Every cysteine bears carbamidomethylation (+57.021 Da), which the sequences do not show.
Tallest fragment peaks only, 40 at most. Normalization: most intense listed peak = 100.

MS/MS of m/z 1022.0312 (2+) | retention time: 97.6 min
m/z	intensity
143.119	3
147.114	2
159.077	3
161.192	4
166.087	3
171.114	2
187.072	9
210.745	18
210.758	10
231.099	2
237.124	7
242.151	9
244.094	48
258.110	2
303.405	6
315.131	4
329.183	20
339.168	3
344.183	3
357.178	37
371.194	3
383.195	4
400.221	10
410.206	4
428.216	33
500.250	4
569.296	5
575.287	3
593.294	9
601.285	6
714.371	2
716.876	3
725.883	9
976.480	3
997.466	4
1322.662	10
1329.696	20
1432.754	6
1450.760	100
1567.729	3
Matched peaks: 569.296 [y5], 1329.696 [y11], 231.099 [b2], 344.183 [b3], 601.285 [b5], 714.371 [b6], 357.178 [y3-H2O]
Sequences that fit:
1) TELQEIPEHLRQPPEQV 90%
Mass error: +2.2 ppm
Explained intensity: 17%
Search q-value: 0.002

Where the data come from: Organism of origin: Drosophila melanogaster. Proteins were cut into peptides with trypsin. The method of fragmentation was HCD.